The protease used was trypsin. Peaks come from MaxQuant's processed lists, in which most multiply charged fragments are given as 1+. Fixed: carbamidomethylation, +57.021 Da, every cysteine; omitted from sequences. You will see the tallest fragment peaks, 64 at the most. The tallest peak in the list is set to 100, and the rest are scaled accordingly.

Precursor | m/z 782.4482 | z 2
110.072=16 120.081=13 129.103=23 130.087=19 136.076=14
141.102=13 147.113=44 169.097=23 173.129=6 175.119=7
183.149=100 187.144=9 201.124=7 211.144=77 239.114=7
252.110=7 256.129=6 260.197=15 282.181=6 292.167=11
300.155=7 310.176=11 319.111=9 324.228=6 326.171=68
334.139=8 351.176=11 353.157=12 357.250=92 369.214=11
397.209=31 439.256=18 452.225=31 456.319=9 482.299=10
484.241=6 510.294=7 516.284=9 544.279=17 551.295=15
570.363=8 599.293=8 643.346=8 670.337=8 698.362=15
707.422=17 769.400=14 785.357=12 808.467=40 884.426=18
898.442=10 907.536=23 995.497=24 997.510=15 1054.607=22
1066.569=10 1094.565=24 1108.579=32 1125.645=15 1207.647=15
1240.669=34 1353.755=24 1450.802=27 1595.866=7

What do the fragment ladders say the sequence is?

With a charge of 2+, the precursor at m/z 782.4482 amounts to 1562.882 Da as a neutral molecule.

y ions, from the C-terminus, starting at water plus a proton (19.018):
y1 147.113: +128.095 = K
y2 260.197: +113.084 = L/I
y3 357.250: +97.053 = P
y4 456.319: +99.069 = V
y5 570.363: +114.044 = N
y6 707.422: +137.059 = H
y7 808.467: +101.045 = T
y8 907.536: +99.069 = V
y9 1054.607: +147.071 = F
y10 1125.645: +71.038 = A
y11 1240.669: +115.024 = D
y12 1353.755: +113.086 = L/I
y13 1450.802: +97.047 = P
The last y ion falls 113.09 short of MH+, which corresponds to L/I

The b series goes from the N-terminus, and its starting value is a proton (1.007):
b2 211.144: +210.137 = a gap that may be L/I + P (this step gives no order)
b3 324.228: +113.084 = L/I
b4 439.256: +115.028 = D
b5 510.294: +71.038 = A
b 1108.579: +598.285 = an unresolved gap
b 1207.647: +99.068 = V
From the end of the b ladder to the whole peptide (MH+, less water): 338.23 = an unresolved gap

Sequence matched: LPLDAFVTHNVPLK (theoretical mass 1562.882 Da). The steps do not tell L from I, so the letters chosen there are not shown by the ladders.

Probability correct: 0.99
Interpreted peaks: imm(H) at 110.072, imm(F) at 120.081, y1-H2O at 129.103, y1-NH3 at 130.087, y1 at 147.113, VT-CO internal at 173.129, a2 at 183.149, VT internal at 201.124, b2 at 211.144, TH internal at 239.114, HN internal at 252.110, y2 at 260.197, LDA internal at 300.155, b3 at 324.228, PLD internal at 326.171, DAF internal at 334.139, HNV internal at 351.176, THN internal at 353.157, y3 at 357.250, PLDA internal at 397.209, b4 at 439.256, VTHN internal at 452.225, y4 at 456.319, a5 at 482.299, b5 at 510.294, PLDAF internal at 544.279, y5 at 570.363, PLDAFV internal at 643.346, y6 at 707.422, y7 at 808.467, y8 at 907.536, y9 at 1054.607, b10 at 1108.579, y10 at 1125.645, b11 at 1207.647, y11 at 1240.669, y12 at 1353.755, y13 at 1450.802